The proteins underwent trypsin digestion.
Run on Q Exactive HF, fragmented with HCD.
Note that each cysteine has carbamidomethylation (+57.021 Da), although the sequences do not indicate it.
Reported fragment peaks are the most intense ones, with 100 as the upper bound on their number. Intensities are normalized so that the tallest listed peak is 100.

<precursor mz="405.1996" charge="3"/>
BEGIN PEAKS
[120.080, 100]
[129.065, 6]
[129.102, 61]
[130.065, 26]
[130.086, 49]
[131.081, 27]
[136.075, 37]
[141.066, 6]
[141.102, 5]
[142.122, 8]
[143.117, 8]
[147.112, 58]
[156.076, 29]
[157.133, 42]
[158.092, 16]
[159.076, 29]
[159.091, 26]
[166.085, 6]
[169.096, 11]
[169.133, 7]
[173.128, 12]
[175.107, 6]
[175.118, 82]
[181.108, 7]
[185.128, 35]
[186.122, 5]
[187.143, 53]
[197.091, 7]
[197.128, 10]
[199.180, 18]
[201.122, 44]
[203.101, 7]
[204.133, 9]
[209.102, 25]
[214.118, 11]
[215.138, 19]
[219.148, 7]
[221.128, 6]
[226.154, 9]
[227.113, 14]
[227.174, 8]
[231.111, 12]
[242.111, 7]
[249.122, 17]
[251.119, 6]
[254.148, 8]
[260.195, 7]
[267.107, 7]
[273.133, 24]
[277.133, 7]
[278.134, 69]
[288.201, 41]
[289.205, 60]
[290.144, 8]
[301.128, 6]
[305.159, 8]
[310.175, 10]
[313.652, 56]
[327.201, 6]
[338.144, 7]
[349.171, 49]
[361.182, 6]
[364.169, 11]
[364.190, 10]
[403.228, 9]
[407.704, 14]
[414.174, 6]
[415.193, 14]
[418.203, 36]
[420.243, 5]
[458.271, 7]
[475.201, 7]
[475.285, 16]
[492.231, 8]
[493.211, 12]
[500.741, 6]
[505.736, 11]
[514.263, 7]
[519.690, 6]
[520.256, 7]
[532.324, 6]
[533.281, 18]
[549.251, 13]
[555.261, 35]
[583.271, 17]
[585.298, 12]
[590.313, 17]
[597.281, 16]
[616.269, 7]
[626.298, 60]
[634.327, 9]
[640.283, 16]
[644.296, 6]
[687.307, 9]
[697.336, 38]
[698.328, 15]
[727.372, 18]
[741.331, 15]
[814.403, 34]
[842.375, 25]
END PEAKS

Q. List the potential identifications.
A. VNWSHN(+0.98)GTGIK
Conf.: confident

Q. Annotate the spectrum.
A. 147.112 = y1; 260.195 = y2; 475.285 = y5; 590.313 = y6; 727.372 = y7; 364.190 = y7++; 814.403 = y8; 407.704 = y8++; 500.741 = y9++; 214.118 = b2; 129.102 = y1-H2O; 130.086 = y1-NH3; 201.122 = y4-NH3++; 492.231 = y9-NH3++; 549.251 = y10-NH3++; 197.091 = b2-NH3; 186.122 = a2; 159.091 = imm(W)

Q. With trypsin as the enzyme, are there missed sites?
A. Count: 0.

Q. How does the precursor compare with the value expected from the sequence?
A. Error in ppm: -9.7 (calculated m/z 405.2035).

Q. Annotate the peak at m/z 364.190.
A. The m/z 364.190 peak is y7++, meaning the last 7 residues (HNGTGIK), charge 2+.